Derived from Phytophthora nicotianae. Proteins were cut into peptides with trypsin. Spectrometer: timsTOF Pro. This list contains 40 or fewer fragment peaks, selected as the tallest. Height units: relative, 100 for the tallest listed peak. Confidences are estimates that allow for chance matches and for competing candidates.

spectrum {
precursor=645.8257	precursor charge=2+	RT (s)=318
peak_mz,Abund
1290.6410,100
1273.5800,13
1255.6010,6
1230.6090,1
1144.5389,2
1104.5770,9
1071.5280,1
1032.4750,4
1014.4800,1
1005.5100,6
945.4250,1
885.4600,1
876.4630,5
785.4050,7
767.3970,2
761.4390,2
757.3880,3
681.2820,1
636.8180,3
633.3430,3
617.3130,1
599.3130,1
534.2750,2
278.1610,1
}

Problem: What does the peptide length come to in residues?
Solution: 11 residues in total.

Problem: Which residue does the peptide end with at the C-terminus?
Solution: K = lysine.

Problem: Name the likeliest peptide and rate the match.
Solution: GEVEDKVQQMK
Conf.: 0.99
Lower-ranked matches: n/a

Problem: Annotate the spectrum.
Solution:
y(4) 534.2750
y(5) +V 633.3430
y(6) +K 761.4390
y(7) +D 876.4630
y(8) +E 1005.5100
y(9) +V 1104.5770
y(10)(2+) +E 617.3130
b(10) 1144.5389
prec-18(2+) 636.8180
prec 1290.6410

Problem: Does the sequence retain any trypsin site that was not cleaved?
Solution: Number missed: 1, directly after K6.

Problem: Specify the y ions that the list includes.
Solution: y4, y5, y6, y7, y8, y9 and y10.